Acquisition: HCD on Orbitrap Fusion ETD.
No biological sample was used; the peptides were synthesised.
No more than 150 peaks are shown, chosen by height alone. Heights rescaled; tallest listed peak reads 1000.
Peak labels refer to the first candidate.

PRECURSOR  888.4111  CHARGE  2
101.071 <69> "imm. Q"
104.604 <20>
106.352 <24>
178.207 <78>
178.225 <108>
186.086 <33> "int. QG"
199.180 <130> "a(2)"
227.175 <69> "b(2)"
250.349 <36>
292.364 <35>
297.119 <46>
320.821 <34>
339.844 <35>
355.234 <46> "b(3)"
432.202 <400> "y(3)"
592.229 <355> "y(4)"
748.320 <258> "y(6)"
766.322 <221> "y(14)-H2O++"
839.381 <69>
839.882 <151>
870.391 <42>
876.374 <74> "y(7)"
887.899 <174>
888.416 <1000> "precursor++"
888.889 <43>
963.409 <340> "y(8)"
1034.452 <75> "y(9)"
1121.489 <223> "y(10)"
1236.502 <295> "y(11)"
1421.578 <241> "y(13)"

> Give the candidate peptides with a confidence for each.
LLQGQDSASQGVC[Carbamidomethyl]PC[Carbamidomethyl]R
Posterior probability: 99%

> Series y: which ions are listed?
y3, y4, y6, y7, y8, y9, y10, y11 and y13.